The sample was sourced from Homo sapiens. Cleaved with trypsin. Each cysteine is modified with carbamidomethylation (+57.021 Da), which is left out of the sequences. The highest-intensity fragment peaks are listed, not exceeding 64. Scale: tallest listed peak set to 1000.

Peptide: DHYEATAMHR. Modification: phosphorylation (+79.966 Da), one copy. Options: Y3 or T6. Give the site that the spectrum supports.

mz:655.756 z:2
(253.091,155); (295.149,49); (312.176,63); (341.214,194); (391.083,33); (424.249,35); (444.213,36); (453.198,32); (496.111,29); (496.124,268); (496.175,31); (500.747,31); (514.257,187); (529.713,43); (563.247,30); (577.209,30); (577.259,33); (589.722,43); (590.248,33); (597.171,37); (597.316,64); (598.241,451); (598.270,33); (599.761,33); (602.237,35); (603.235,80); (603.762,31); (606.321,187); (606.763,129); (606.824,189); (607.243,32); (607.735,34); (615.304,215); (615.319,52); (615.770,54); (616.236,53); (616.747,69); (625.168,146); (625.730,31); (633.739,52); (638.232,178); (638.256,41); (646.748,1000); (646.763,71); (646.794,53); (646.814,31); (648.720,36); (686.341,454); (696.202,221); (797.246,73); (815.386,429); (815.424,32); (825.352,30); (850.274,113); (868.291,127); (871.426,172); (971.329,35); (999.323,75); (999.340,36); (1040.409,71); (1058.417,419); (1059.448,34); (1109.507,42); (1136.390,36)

Y3 is the modified position, so the peptide reads DHY[+79.9663]EATAMHR. Fits Y3, not T6: b3 at 496.124, y6 at 686.341 and y7 at 815.386.

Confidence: 99%
Ions assigned:
253.091 b2
295.149 y2-NH3
312.176 y2
496.124 b3
514.257 y4
529.713 y8²⁺
589.722 y9-NH3²⁺
597.171 a4
598.241 y9²⁺
606.763 precursor-H3PO4²⁺
615.304 y5
625.168 b4
646.748 precursor-H2O²⁺
686.341 y6
696.202 b5
797.246 b6
815.386 y7
850.274 b7-H2O
868.291 b7
971.329 a8
999.323 b8
1040.409 y8-H2O
1058.417 y8
1136.390 b9